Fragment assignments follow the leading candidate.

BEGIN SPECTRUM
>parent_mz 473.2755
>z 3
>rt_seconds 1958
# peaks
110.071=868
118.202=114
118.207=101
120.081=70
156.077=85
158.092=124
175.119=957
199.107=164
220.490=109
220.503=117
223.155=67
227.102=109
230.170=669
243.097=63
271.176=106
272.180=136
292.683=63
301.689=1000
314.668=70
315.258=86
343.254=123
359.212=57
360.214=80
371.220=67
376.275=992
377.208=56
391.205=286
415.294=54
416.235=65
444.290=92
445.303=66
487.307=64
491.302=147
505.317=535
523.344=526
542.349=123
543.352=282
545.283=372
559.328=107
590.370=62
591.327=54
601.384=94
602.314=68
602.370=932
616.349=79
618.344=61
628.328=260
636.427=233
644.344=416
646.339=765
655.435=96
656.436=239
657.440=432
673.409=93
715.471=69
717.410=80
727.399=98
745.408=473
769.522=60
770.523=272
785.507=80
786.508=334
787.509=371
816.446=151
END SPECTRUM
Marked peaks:
230.170	intact tag
292.683	y3-H2O²⁺
301.689	y3²⁺
376.275	y1
487.307	y2-H2O
505.317	y2
602.370	y3
618.344	a3
628.328	b3-H2O
646.339	b3
673.409	y4
717.410	a4
727.399	b4-H2O
745.408	b4
816.446	b5
Matches:
  (+229.16)-WETVAPEK(+229.16) (0.99)
Modified residues: a TMT 6/10/11-plex tag on the N-terminus and a TMT 6/10/11-plex tag on K8
Mass error: +2.0 ppm
Bond coverage: 5 of 7
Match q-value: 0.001
Observed mass: 1416.805 Da
Order not shown by the fragments: W1-T3

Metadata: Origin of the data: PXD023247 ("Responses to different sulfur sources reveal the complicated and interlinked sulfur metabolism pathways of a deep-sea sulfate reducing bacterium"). Species of origin: Oceanidesulfovibrio marinus. Sample conditions: run type: fraction series; strain: CS1; material: cells. Protease used: trypsin. MS2 spectra: HCD, acquired on Q Exactive Plus.